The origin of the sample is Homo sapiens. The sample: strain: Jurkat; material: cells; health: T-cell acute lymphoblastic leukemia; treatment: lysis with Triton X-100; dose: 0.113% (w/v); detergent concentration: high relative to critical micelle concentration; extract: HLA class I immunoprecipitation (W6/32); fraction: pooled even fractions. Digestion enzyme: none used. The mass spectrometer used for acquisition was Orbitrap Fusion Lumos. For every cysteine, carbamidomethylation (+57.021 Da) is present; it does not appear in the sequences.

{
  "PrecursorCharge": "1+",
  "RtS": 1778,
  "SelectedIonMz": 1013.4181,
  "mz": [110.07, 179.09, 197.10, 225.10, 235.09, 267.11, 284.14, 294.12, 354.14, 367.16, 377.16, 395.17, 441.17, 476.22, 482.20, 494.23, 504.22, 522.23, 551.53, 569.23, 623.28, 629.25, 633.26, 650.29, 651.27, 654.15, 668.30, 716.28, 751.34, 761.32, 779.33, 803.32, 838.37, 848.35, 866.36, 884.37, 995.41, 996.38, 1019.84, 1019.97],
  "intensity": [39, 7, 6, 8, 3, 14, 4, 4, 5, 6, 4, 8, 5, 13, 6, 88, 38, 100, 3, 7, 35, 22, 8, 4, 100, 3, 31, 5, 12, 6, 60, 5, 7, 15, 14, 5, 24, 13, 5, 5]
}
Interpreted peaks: y2+ +SE at 235.09, y5+ +HEQ at 629.25, y6+ +S at 716.28, y7+ +S at 803.32, b5+ at 522.23, b6+ +E at 651.27, b7+ +Q at 779.33, b8+ +S at 866.36, y8-H2O+ at 884.37, b4-H2O+ at 367.16, b5-H2O+ at 504.22, b6-H2O+ at 633.26, b7-H2O+ at 761.32, b8-H2O+ at 848.35, a5+ at 494.23, a6+ at 623.28, a7+ at 751.34, a8+ at 838.37, p-H2O+ at 995.41, p-NH3+ at 996.38, int(SH-CO) at 197.10, int(SH) at 225.10, int(HE) at 267.11, int(SHE) at 354.14, int(HEQ-H2O) at 377.16, int(HEQ) at 395.17, int(SSHE) at 441.17, int(SHEQ) at 482.20, Imm-H at 110.07
Best hit: (-17.03)-QVSSHEQSE
Assignment confidence: 99%
Calculated monoisotopic mass: 1012.4098 Da; Mass error: +1.0 ppm; Share of listed intensity explained: 89%; Bond coverage: 7 of 8; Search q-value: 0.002; Protein: Filaggrin (FLG, P20930); Location: 1444-1452; Organism: Homo sapiens; Neutral mass: 1012.411 Da; Stretches of unproven order: Q1-V2